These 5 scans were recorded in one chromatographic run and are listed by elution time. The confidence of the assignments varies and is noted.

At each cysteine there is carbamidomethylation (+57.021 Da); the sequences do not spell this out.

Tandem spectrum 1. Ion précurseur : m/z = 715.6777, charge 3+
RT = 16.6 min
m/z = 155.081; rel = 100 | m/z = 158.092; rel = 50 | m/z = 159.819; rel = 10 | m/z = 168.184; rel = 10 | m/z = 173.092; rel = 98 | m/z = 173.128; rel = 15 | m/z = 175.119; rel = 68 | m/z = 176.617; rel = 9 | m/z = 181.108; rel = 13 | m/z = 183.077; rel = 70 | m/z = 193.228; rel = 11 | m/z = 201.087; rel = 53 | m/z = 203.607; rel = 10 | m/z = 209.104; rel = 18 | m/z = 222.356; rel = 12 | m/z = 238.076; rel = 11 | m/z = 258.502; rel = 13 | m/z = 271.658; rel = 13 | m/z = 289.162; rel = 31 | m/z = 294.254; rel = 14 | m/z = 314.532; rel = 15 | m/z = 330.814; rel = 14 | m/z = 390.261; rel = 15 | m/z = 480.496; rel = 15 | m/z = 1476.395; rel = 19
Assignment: no peptide assigned

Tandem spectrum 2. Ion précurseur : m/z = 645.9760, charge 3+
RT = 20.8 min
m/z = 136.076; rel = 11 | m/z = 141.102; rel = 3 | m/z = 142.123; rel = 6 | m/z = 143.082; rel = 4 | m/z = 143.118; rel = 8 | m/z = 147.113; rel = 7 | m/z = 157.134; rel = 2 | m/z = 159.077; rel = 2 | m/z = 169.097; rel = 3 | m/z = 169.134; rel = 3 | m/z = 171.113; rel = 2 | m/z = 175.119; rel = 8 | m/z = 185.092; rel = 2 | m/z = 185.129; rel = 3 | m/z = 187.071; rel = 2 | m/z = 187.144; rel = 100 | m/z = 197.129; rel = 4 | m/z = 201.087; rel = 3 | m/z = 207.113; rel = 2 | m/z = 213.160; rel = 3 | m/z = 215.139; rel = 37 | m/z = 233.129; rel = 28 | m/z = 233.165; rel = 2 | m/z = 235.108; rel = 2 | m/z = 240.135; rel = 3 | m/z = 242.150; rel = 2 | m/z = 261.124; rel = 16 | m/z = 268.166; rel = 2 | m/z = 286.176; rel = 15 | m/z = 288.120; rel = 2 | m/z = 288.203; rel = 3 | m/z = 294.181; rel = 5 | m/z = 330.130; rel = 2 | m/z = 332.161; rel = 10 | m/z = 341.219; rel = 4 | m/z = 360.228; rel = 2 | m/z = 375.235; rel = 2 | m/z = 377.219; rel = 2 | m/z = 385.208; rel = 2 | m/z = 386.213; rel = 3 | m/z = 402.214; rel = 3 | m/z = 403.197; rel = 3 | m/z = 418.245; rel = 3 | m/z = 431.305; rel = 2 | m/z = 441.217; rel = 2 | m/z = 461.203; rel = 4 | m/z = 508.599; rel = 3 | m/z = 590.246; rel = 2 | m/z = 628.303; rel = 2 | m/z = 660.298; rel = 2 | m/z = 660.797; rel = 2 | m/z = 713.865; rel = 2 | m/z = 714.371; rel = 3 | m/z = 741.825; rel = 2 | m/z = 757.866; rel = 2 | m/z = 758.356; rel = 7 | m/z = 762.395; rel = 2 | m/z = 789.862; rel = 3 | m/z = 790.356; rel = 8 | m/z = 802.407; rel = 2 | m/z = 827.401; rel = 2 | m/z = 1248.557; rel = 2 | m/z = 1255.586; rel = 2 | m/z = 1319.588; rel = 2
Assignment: TLAAPYAEEYKEQ[+0.9840]M[+15.9949]FK (95%)
Mods: deamidation on Q13 and oxidation on M14; Formula: C88H130N18O29S; Backbone bonds with an ion: 10 of 15
Assignments:
* 147.113 = y1
* 294.181 = y2
* 441.217 = y3
* 827.401 = y6
* 1248.557 = y9
* 1319.588 = y10
* 660.298 = y10^2+
* 741.825 = y11^2+
* 790.356 = y12^2+
* 215.139 = b2
* 286.176 = b3
* 377.219 = y3-64
* 1255.586 = y10-64
* 758.356 = y12-64^2+
* 197.129 = b2-18
* 268.166 = b3-18
* 187.144 = a2
* 141.102 = int(AP-28)
* 143.082 = int(AA)
* 157.134 = int(LA-28)
* 169.097 = int(AP)
* 185.129 = int(LA)
* 201.087 = int(AE)
* 207.113 = int(YA-28)
* 233.129 = int(PY-28)
* 235.108 = int(YA)
* 240.135 = int(AAP)
* 261.124 = int(PY)
* 330.130 = int(AEE)
* 332.161 = int(APY)
* 403.197 = int(AAPY)
* 461.203 = int(PYAE)
* 590.246 = int(PYAEE)
* 136.076 = imm. Y
* 660.797 = y10^2+ isotope

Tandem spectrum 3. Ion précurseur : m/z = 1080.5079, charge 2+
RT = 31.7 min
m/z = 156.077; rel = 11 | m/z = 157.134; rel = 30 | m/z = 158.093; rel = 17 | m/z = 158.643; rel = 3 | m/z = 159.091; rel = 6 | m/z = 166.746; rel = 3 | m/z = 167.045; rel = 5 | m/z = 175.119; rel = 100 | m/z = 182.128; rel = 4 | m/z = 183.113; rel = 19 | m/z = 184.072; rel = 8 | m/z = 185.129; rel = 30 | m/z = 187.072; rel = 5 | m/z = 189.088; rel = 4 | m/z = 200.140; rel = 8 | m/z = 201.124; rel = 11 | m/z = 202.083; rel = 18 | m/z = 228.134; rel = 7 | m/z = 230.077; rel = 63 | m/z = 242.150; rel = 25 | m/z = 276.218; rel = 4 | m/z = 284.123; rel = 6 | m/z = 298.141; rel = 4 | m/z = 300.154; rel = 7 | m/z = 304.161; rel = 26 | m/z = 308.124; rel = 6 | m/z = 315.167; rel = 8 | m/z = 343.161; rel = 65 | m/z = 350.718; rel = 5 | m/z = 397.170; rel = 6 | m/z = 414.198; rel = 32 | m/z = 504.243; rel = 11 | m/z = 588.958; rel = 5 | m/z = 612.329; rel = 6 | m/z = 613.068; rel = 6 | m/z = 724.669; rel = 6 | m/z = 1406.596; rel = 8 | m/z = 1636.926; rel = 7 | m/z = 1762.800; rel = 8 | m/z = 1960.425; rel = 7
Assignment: NDLALQVASEGESLNDAEER (90%)
Mods: none; Formula: C87H142N26O38; Backbone bonds with an ion: 7 of 19
Assignments:
* 175.119 = y1
* 304.161 = y2
* 504.243 = y4
* 1406.596 = y13
* 230.077 = b2
* 343.161 = b3
* 414.198 = b4
* 158.093 = y1-17
* 397.170 = b4-17
* 202.083 = a2
* 315.167 = a3
* 157.134 = int(LA-28)
* 183.113 = int(SL-18)
* 185.129 = int(LA)
* 187.072 = int(EG)
* 200.140 = int(QV-28)
* 201.124 = int(SL)
* 228.134 = int(QV)
* 242.150 = int(LQ)
* 300.154 = int(DLA)

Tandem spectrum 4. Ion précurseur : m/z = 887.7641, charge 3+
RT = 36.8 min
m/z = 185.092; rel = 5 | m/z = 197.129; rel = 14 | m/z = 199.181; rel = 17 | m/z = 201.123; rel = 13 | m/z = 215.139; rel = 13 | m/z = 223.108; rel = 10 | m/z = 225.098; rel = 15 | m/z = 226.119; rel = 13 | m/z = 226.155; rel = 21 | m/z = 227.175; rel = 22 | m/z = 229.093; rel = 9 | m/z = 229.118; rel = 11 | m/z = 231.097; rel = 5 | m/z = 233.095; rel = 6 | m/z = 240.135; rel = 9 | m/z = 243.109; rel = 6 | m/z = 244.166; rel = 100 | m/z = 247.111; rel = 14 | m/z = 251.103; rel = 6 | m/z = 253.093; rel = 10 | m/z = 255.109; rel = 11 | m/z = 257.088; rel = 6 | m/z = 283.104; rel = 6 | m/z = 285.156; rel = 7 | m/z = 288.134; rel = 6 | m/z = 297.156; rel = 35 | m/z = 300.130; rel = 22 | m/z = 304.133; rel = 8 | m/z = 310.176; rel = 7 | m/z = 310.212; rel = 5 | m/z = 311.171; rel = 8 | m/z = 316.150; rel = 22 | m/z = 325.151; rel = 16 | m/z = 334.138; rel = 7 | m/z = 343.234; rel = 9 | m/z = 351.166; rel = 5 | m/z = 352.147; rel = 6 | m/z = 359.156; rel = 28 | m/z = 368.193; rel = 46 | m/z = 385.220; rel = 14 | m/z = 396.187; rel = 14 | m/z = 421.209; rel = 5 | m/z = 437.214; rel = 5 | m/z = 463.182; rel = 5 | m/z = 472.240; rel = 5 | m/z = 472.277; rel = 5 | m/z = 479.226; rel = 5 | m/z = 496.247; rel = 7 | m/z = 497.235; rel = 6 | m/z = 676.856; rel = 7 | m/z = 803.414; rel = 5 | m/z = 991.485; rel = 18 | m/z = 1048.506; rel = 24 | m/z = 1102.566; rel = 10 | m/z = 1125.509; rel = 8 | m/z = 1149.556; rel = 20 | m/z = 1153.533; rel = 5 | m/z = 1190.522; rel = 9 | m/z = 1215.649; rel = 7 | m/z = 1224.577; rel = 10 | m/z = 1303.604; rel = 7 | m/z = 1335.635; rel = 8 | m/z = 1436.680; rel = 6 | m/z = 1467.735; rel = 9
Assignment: AGNGLESYTMAVN[+0.9840]HLADLTTEEVPK (85%)
Mods: deamidation on N13; Formula: C114H181N29O42S; Backbone bonds with an ion: 10 of 24
Assignments:
* 244.166 = y2
* 343.234 = y3
* 472.277 = y4
* 803.414 = y7
* 1102.566 = y10
* 1215.649 = y11
* 676.856 = y12^2+
* 1467.735 = y13
* 243.109 = b3
* 300.130 = b4
* 226.155 = y2-18
* 225.098 = b3-18
* 283.104 = b4-17
* 396.187 = b5-17
* 229.093 = int(GNG)
* 285.156 = int(NGL)
* 304.133 = int(TMA)
* 437.214 = int(N[+0.9840]HLA)

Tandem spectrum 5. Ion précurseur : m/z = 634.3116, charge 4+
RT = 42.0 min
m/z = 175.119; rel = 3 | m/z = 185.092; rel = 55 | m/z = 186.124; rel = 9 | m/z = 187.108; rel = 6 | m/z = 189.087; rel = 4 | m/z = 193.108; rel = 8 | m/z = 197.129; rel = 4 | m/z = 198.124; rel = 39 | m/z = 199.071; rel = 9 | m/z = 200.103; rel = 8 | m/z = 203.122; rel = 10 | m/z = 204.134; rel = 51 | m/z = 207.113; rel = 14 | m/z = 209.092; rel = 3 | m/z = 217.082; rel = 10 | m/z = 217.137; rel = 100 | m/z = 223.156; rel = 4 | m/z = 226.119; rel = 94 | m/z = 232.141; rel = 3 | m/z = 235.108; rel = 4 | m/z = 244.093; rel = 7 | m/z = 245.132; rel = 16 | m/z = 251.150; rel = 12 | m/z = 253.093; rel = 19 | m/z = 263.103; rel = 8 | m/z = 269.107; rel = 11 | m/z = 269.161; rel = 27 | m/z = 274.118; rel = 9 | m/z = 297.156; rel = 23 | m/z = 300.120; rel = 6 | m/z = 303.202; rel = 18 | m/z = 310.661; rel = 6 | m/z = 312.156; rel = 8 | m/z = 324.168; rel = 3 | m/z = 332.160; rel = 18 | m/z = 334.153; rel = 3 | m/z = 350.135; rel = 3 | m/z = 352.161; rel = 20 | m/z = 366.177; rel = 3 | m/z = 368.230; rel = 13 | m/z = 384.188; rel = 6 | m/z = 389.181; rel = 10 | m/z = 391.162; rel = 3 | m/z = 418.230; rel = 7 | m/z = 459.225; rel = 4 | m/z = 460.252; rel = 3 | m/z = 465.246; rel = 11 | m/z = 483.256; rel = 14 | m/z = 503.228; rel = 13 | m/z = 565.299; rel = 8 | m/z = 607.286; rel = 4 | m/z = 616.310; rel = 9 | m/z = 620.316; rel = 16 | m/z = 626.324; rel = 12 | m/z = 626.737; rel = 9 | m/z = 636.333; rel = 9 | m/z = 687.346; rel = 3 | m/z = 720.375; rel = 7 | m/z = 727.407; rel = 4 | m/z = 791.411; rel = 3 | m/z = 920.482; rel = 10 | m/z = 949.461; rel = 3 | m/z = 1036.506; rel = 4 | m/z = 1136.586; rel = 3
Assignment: IMPQASFDQLHMVSETVHDVLH (90%)
Mods: none; Formula: C111H172N30O34S2; Backbone bonds with an ion: 6 of 21
Assignments:
* 269.161 = y2
* 368.230 = y3
* 483.256 = y4
* 620.316 = y5
* 310.661 = y5^2+
* 1036.506 = y9
* 245.132 = b2
* 251.150 = y2-18
* 465.246 = y4-18
* 217.137 = a2
* 297.156 = int(PQA)
* 350.135 = int(SFD)
* 352.161 = int(VHD)
* 384.188 = int(PQAS)
* 391.162 = int(FDQ)

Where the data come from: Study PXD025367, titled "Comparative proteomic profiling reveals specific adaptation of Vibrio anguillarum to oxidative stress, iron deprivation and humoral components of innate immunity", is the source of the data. Cultures in LB with 2% salt (LBs20) at 25°C harvested at several OD600 values or grown in M9va with salmon serum; pellet and secretome separated, bead homogenization, TCA precipitation, trypsin digestion, nanoLC-MS/MS on Ultimate 3000 with Q Exactive. Recorded for this sample: organism: Vibrio anguillarum. Digestion enzyme: trypsin. Spectra from Q Exactive, fragmentation method HCD.